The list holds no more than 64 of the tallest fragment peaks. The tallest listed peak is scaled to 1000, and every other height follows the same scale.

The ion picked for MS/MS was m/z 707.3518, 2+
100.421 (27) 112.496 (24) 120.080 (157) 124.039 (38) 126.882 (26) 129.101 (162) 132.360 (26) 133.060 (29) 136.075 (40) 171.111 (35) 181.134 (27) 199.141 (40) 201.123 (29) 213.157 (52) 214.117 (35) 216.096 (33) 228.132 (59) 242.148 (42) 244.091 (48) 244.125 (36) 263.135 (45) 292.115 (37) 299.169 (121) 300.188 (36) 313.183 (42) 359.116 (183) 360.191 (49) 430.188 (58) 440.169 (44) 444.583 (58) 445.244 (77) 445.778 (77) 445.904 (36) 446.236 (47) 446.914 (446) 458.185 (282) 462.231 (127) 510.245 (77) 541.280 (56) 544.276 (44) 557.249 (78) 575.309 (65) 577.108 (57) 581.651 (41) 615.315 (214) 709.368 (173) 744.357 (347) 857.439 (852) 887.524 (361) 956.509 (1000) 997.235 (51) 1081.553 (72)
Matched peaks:
y2 244.125
y5 544.276
y6 615.315
y7 744.357
y8 857.439
y9 956.509
b3 244.091
b4 359.116
b5 458.185
b6 557.249
b5-H2O 440.169
a3 216.096
a5 430.188
internal-VV 199.141
internal-VI 213.157
Candidates, best first: {"GDADVVIEARSGPQ": 0.98}
Modifications: none; Chemical formula: C58H96N18O23; Theoretical neutral mass: 1412.6896 Da; Share of listed intensity explained: 53%; Bonds covered: 8 of 13; Organism: Caenorhabditis elegans

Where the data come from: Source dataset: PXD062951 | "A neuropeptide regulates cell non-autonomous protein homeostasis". The sample analysed here came from Caenorhabditis elegans. A protease was not used on the sample before the peptides were measured. Source instrument: Q Exactive.